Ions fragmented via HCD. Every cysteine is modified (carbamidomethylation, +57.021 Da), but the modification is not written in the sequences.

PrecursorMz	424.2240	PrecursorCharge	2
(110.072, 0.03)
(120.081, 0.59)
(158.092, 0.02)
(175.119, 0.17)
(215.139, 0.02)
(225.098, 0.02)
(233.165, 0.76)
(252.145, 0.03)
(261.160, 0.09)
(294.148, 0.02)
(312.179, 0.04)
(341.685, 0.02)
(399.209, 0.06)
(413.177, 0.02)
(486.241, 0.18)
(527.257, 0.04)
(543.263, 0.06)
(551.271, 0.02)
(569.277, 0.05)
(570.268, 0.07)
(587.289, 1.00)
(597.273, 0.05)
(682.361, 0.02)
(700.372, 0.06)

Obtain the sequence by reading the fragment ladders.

The precursor at m/z 424.2240 with charge 2+ has a neutral mass of 846.433 Da.

The y ions, taken from the C-terminus, build up from water plus a proton (19.018):
y1 175.119: +156.101 = R
y2 312.179: +137.060 = H
y3 399.209: +87.030 = S
y4 486.241: +87.032 = S
y5 587.289: +101.048 = T
y6 700.372: +113.083 = L/I
Difference between MH+ and the last y ion: 147.07 = F

The peptide FITSSHR is the match, with a theoretical mass of 846.435 Da. The masses do not tell L from I, so that choice is not read from the ladders.

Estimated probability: 0.99
Identified fragments:
mz,ion
110.07,Imm-H
120.08,Imm-F
158.09,y1-NH3
175.12,y1
215.14,internal-IT
225.10,internal-SH
233.17,a2
261.16,b2
294.15,y5²⁺
312.18,y2
341.69,y6-H2O²⁺
399.21,y3
413.18,internal-TSSH
486.24,y4
569.28,y5-H2O
570.27,y5-NH3
587.29,y5
682.36,y6-H2O
700.37,y6